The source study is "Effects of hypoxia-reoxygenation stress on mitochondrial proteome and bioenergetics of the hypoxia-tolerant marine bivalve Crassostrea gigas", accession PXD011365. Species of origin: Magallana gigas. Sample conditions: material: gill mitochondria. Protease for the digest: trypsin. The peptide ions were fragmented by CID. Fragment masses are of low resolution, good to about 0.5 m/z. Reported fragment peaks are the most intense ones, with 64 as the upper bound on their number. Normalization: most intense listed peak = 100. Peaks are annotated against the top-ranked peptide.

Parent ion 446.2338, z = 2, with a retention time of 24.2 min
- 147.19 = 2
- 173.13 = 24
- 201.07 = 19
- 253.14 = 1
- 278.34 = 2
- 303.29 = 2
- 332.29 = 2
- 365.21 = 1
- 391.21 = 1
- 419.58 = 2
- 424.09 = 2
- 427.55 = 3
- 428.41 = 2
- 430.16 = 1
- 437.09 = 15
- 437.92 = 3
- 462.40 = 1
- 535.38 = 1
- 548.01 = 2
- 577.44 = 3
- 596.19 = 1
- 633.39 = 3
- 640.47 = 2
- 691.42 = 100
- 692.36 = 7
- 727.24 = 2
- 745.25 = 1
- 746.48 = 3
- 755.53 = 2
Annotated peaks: 147.19 (y(1)) | 173.13 (a(2)) | 201.07 (b(2)) | 437.09 (parent-H2O 2+) | 577.44 (y(5)) | 691.42 (y(6)) | 692.36 (y(6) isotope)
Plausible peptides:
- TVNDAIMK, almost certain
Mass error: -0.1 ppm
Explained intensity: 81%
Backbone bonds with an ion: 3 of 7
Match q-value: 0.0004
Measured neutral mass: 890.453 Da